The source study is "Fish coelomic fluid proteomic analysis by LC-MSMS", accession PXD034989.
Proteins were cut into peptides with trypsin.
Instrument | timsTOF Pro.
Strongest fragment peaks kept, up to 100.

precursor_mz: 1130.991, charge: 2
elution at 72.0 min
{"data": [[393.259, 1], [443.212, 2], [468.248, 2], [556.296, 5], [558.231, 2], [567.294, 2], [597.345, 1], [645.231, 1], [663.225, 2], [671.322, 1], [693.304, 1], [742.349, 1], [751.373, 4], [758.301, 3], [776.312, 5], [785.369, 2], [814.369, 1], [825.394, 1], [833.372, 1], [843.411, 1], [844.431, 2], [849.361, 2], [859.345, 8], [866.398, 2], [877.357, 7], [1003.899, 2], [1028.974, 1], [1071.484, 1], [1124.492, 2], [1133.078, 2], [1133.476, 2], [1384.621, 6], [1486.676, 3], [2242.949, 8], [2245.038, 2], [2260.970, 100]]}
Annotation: 597.345 -> y5+, 645.231 -> b6-H2O+, 663.225 -> b6+, 758.301 -> b7-H2O+, 776.312 -> b7+, 849.361 -> a8+, 859.345 -> b8-H2O+, 877.357 -> b8+, 1071.484 -> y9+, 1384.621 -> y12+, 2260.970 -> precursor+
Putative peptide: EGEESMLTPDTQC[+57.0215]GEGFFVK
Estimated confidence: good
Alternatives: n/a
Modified residues: carbamidomethylation on C13
Calculated mass: 2259.9664 Da
Bonds covered: 5 of 19
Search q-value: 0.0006
Neutral mass: 2259.967 Da
Order taken from the database: E1-M6, P9-T11, Q12-E15, G16-K20